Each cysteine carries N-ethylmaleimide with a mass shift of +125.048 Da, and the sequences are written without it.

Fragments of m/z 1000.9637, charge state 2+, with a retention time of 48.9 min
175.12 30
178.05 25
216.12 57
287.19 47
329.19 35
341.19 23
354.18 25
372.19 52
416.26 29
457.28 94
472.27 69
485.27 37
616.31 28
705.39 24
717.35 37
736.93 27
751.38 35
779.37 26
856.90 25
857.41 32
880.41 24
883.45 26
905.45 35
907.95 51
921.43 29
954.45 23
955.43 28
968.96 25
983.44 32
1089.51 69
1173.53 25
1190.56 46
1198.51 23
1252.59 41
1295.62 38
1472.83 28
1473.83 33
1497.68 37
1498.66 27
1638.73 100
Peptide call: KGADIM[+31.9898]YTGTVDCWRK (confidence 0.30)
Neutral mass: 1999.913 Da
Ions assigned: 354.18 b4-18, 372.19 b4, 457.28 a5, 472.27 y3-17, 485.27 b5, 717.35 y4, 1089.51 y8, 1173.53 y9-17, 1190.56 y9

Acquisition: The sample derives from Rattus norvegicus. Sample conditions: material: cardiac mitochondria; treatment: ex vivo ischemia-reperfusion; medium: hyperglycemic Krebs-Henseleit buffer. Digestion was done with trypsin. Which instrument? Q Exactive HF.